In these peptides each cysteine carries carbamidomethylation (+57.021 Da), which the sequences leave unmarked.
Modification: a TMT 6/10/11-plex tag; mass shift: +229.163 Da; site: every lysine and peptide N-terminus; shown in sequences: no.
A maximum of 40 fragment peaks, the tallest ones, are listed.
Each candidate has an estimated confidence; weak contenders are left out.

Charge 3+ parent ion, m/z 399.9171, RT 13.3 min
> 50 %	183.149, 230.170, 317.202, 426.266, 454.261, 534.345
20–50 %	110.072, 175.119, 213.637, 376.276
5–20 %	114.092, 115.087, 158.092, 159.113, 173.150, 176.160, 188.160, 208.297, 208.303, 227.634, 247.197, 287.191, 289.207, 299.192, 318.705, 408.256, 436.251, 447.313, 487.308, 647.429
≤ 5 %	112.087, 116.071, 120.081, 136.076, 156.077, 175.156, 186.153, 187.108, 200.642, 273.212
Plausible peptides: {"SHPISAK": 0.99}
Elemental formula: C48[13C]8H94N12[15N]2O14; Theoretical neutral mass: 1196.7283 Da; Cleavages seen: 6 of 6; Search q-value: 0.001; From protein: Dystonin (DST, Q03001); Taxon: Homo sapiens; Order not shown by the fragments: none
Peak identities:
| m/z | ion |
|---|---|
| 110.072 | H immonium |
| 227.634 | b2^2 |
| 230.170 | tag ion |
| 289.207 | a1 |
| 317.202 | b1 |
| 376.276 | y1 |
| 426.266 | a2 |
| 436.251 | b2-18 |
| 447.313 | y2 |
| 454.261 | b2 |
| 534.345 | y3 |
| 647.429 | y4 |

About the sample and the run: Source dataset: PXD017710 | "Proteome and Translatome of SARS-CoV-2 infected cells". Material from Homo sapiens was analysed. The sample: run type: fraction series; material: cells; fraction: 7. The proteins were cleaved with trypsin. Run on Q Exactive HF, fragmented with HCD.